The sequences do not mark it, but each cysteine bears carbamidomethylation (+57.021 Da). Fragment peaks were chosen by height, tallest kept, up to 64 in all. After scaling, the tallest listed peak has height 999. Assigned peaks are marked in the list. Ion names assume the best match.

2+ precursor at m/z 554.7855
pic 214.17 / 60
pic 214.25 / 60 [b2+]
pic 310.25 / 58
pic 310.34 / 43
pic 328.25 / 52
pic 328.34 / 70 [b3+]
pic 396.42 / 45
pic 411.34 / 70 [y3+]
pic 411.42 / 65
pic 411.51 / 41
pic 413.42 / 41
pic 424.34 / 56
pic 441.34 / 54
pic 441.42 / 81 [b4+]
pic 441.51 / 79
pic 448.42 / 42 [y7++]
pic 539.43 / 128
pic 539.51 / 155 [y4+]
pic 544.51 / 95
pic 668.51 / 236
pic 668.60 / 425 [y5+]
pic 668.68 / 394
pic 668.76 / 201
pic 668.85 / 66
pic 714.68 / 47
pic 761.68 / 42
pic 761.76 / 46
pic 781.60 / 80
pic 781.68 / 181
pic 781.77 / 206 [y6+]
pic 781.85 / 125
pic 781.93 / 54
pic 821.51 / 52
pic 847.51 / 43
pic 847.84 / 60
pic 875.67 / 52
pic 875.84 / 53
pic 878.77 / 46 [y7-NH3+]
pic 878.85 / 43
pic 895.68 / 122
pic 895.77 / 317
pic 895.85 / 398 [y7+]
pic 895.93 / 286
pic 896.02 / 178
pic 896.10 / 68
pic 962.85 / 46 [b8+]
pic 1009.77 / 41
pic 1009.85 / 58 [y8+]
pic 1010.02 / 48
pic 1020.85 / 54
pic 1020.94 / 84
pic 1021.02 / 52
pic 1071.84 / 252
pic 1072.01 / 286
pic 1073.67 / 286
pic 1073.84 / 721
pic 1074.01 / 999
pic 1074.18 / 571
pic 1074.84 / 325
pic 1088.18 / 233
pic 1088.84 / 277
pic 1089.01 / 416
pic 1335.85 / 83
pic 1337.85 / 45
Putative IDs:
  VNNLEQTYK, probability 90%
Modifications: none
Formula: C48H77N13O17
Explained intensity: 17%
Source protein: tRNA threonylcarbamoyladenosine biosynthesis protein TsaE (TS59_0344, A0AAE2EJN3)
Residues: 5-13
Order not shown by the fragments: T7-Y8

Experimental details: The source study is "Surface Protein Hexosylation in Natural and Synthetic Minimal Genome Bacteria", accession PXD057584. Organisms in this study: Mycoplasmoides genitalium G37 and Mycoplasma mycoides subsp. capri str. GM12. The sample: strain: JCVI-Syn3A; material: membrane-enriched cell fraction; genotype: synthetic minimal genome; medium: SP4 medium with 3 mg/mL maltose; time: stationary phase; extract: trypsin/Lys-C digest, C18 cleanup. Proteins were digested with trypsin. Spectra were acquired on LTQ Orbitrap Velos Pro. Low-resolution MS/MS; allow 0.5 m/z on fragment masses.